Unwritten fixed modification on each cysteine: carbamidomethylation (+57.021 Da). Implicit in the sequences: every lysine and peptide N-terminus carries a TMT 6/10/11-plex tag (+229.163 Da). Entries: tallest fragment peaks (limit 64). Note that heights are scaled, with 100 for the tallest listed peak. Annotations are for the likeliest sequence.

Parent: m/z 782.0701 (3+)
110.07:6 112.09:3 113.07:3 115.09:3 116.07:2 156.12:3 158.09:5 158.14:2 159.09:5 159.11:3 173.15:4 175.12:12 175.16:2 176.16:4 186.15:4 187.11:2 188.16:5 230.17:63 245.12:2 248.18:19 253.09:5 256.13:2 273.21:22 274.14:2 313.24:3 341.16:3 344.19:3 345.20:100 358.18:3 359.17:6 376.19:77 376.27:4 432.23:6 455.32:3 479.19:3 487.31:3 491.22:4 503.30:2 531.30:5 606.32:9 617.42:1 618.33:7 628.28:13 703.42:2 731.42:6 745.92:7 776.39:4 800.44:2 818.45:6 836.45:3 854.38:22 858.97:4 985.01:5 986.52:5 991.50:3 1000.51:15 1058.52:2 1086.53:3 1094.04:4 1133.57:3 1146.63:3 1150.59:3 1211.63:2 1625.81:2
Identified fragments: y1 +R 175.12, y4 +GGS 376.19, y5 +D 491.22, y6 +H 628.28, y8 +PE 854.38, y9 +K 1211.63, y9^2 606.32, y16^2 1000.51, b1 +N[+0.9840] 345.20, b2 +S 432.23, b3 +V 531.30, b4 +S 618.33, b5 +L 731.42, b6 +S 818.45, b8 +WE 1133.57, b9^2 +K 745.92, b11^2 +PE 858.97, b13^2 +HD 985.01, y1-NH3 158.09, y2-NH3 245.12, y4-H2O 358.18, y4-NH3 359.17, y16-H2O^2 991.50, b6-H2O 800.44, b7-H2O 986.52, a3 503.30, a5 703.42, prec-NH3^3 776.39, internal-SV-CO 159.11, internal-SV 187.11, internal-HD 253.09, internal-SVS-H2O 256.13, internal-SVS 274.14, internal-KP 455.32, internal-PEHD 479.19, internal-EK 487.31, immonium H 110.07, immonium R-NH3 112.09, immonium W 159.09, tag ion 230.17
Match: N[+0.9840]SVSLSWEKPEHDGGSR (very high)
Mods: deamidation on N1
Elemental formula: C95[13C]8H160N26[15N]2O34
Monoisotopic mass: 2343.1861 Da
Error: +1.0 ppm
Source protein: Titin (Ttn, A2ASS6)
Position in protein: 23852-23868
Neutral mass: 2343.188 Da
Residues the ladder does not order: W7-E8, P10-E11, G14-S16

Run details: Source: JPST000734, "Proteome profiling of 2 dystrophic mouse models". The sample was obtained from Mus musculus. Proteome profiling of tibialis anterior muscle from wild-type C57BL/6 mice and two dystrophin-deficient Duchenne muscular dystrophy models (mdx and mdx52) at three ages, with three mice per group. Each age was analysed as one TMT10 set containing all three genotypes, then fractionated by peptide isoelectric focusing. The sample: strain: C57BL/6 background; material: tibialis anterior muscle; health: mixed: healthy and Duchenne muscular dystrophy models; time: 16 weeks of age; multiplexed genotypes: wild type, mdx, mdx52 (3 mice each); fraction: IEF fraction 60. The peptides come from proteins digested with trypsin. Which instrument and fragmentation? Q Exactive and HCD.